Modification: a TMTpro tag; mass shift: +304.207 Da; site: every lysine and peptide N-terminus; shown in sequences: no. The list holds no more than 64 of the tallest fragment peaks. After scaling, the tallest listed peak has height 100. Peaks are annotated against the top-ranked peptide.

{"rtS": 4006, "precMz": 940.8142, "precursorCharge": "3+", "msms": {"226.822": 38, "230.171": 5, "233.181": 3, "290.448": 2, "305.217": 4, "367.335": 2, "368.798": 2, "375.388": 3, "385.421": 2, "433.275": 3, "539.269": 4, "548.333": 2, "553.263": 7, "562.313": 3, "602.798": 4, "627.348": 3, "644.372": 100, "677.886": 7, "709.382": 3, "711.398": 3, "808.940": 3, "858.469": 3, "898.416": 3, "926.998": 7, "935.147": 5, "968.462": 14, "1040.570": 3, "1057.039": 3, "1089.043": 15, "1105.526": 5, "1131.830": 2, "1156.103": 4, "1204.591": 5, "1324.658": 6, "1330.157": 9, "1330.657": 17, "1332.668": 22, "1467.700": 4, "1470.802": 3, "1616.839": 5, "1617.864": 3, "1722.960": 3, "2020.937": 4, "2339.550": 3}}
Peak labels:
644.372	y6
677.886	y9(2+) +YKD
1616.839	y11 +FD
808.940	y11(2+)
858.469	y12(2+) +V
926.998	y13(2+) +H
433.275	b1 +Q
562.313	b2 +E
709.382	b3 +F
968.462	b6 +SGD
1105.526	b7 +H
553.263	b7(2+)
1204.591	b8 +V
602.798	b8(2+)
1089.043	b13(2+)
627.348	y6-NH3
935.147	precursor-NH3(3+)
548.333	internal KD
711.398	internal DYK
305.217	intact tag
Candidates, best first:
1. QEFSGDHVFDYKDPASLTR - 0.90
Matched intensity: 57%
Bond coverage: 8 of 18
Protein's organism: Bdellovibrio bacteriovorus
Observed mass: 2819.421 Da

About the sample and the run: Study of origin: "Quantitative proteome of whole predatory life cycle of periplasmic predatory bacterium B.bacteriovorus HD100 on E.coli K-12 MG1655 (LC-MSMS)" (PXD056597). Organism(s): Bdellovibrio bacteriovorus HD100. Sample details: strain: HD100 and K-12 MG1655; material: cell pellet; genotype: wild type; medium: Ca/HEPES buffer. Peptides were produced with trypsin as the protease. Instrument for these spectra: Orbitrap Fusion Lumos.